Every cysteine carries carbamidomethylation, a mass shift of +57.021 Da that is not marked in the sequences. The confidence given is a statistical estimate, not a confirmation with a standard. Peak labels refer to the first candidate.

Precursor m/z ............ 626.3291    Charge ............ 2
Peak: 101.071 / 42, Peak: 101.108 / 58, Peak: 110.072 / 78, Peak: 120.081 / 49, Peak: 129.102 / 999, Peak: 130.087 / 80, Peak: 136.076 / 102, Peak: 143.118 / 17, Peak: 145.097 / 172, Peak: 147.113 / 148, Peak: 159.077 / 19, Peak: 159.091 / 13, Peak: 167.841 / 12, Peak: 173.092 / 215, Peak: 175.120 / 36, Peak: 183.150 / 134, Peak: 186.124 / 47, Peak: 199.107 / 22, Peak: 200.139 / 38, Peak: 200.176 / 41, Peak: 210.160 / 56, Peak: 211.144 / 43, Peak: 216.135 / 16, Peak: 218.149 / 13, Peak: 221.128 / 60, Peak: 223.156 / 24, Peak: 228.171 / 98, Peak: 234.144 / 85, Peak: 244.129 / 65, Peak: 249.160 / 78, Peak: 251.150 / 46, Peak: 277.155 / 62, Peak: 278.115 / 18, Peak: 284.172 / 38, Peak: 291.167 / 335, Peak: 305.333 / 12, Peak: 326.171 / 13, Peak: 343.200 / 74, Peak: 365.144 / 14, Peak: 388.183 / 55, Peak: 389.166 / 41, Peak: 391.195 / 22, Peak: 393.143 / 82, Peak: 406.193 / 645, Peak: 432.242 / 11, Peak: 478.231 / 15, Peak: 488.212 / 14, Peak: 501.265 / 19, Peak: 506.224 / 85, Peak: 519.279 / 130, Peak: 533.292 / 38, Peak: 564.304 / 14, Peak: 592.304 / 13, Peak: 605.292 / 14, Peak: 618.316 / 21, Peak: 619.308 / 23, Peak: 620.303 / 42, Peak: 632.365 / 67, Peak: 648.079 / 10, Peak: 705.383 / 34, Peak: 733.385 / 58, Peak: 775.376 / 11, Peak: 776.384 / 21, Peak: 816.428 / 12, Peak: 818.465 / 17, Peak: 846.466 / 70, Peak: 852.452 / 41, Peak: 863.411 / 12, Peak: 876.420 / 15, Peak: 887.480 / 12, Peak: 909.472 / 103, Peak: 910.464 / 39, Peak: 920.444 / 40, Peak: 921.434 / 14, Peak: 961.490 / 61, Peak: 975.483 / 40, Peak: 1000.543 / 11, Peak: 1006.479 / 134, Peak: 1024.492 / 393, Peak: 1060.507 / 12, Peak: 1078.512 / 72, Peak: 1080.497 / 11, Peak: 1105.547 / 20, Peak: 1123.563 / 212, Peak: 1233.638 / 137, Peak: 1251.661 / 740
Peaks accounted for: 147.113 y1; 234.144 y2; 291.167 y3; 406.193 y4; 519.279 y5; 632.365 y6; 852.452 y8; 909.472 y9; 1024.492 y10; 1123.563 y11; 228.171 b2; 343.200 b3; 620.303 b6; 733.385 b7; 846.466 b8; 961.490 b9; 1105.547 b11; 129.102 y1-18; 130.087 y1-17; 216.135 y2-18; 388.183 y4-18; 389.166 y4-17; 501.265 y5-18; 1006.479 y10-18; 210.160 b2-18; 211.144 b2-17; 326.171 b3-17; 101.108 a1; 200.176 a2; 1251.661 prec; 249.160 internal-YL-28; 277.155 internal-YL; 278.115 internal-GGY; 391.195 internal-GGYL; 393.143 internal-DGGY; 136.076 Y immonium
Potential peptides:
1. KVDGGYLIN[+0.9840]GSK | 90%
Chemical formula: C55H90N14O19
Precursor error: -5.6 ppm
Backbone bonds with an ion: 10 of 11
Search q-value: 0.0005
Observed mass: 1250.644 Da

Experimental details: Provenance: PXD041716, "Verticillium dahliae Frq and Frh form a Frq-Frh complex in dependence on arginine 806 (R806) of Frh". Sample species: Verticillium dahliae JR2. Conditions of this sample: strain: JR2; material: mycelium; medium: simulated xylem medium; time: 2 days; extract: GFP pull-down eluate. For digestion, trypsin was used. Which instrument? Q Exactive HF. The peak lists were processed by MaxQuant, which moves fragments of known charge to their 1+ m/z.